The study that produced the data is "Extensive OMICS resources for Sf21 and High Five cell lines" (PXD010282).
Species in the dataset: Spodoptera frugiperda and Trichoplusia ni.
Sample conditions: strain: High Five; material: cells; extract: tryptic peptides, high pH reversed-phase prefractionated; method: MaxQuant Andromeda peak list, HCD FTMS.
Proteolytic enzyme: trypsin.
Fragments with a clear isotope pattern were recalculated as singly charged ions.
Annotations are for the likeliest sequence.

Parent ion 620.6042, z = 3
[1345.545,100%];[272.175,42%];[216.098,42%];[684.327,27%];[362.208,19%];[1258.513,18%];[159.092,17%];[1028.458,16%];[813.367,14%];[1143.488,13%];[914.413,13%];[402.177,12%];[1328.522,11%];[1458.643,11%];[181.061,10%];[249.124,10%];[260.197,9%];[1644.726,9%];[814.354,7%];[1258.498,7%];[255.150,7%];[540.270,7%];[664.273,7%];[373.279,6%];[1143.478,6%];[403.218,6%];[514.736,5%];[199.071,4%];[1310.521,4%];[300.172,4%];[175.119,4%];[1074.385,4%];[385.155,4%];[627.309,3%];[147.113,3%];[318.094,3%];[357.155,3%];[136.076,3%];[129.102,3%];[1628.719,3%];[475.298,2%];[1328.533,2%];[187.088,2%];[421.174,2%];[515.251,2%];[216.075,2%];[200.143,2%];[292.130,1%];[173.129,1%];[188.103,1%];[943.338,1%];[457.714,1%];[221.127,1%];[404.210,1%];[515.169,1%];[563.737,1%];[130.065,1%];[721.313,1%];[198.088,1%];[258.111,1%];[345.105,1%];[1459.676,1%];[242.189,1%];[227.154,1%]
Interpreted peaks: 175.119 -> y1, 272.175 -> y2, 403.218 -> y3, 540.270 -> y4, 627.309 -> y5, 684.327 -> y6, 813.367 -> y7, 914.413 -> y8, 457.714 -> y8^2+, 1028.458 -> y9, 514.736 -> y9^2+, 1143.488 -> y10, 1258.513 -> y11, 1345.545 -> y12, 1458.643 -> y13, 1644.726 -> y14, 216.098 -> b2, 402.177 -> b3, 255.150 -> y2-NH3, 563.737 -> y10-NH3^2+, 1328.522 -> y12-NH3, 664.273 -> y12-H2O^2+, 721.313 -> y13-NH3^2+, 814.354 -> y14-NH3^2+, 198.088 -> b2-H2O, 199.071 -> b2-NH3, 385.155 -> b3-NH3, 188.103 -> a2, 300.172 -> internal WI, 318.094 -> internal SN(+0.98)D, 345.105 -> internal N(+0.98)DN, 159.092 -> imm(W)
Matches:
1. SQWISN(+0.98)DNTEGSHMPR: confident
PTMs: deamidation on N6 | Formula: C76H114N24O29S | Theoretical neutral mass: 1858.7904 Da | Bond coverage: 14 of 15 | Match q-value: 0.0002 | Protein match: Uncharacterized protein LOC113498483 isoform X1 (LOC113498483, A0A7E5W108) | Species: Trichoplusia ni | Observed mass: 1858.791 Da | Order taken from the database: S1-Q2